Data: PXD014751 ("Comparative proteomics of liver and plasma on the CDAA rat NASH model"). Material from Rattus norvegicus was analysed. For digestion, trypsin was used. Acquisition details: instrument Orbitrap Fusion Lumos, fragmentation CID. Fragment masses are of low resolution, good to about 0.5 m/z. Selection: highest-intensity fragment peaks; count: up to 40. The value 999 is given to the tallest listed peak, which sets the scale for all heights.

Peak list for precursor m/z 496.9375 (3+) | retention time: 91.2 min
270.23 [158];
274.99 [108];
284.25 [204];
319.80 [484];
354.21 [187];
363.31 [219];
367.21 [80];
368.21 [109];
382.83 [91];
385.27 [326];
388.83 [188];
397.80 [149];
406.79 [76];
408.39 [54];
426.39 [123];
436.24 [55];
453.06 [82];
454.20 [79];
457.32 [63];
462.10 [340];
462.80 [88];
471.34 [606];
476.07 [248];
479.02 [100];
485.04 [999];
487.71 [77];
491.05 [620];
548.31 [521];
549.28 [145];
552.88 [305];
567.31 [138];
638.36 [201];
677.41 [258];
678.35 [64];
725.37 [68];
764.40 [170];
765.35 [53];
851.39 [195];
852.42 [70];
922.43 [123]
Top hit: [TMT6plex]-HSLASSEYPIR
Match probability: 0.99
Alternatives: none
Modifications: a TMT 6/10/11-plex tag on the N-terminus; Matched intensity: 73%; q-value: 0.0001; From protein: Galactokinase (Galk1, A0A8I6ARU6); Taxon: Rattus norvegicus
Assigned peaks:
y3 385.27
y4 548.31
y5 677.41
y6 764.40
y6++ 382.83
y7 851.39
y7++ 426.39
y8 922.43
y8++ 462.10
b1 367.21
b3 567.31
b3++ 284.25
b4 638.36
b4++ 319.80
b5 725.37
b5++ 363.31
b6++ 406.79
b7++ 471.34
b8++ 552.88
y2-H2O 270.23
y3-NH3 368.21
b2-H2O 436.24
b5-H2O++ 354.21
b6-H2O++ 397.80
prec-H2O+++ 491.05
y5 M+1 678.35
y6 M+1 765.35
y7 M+1 852.42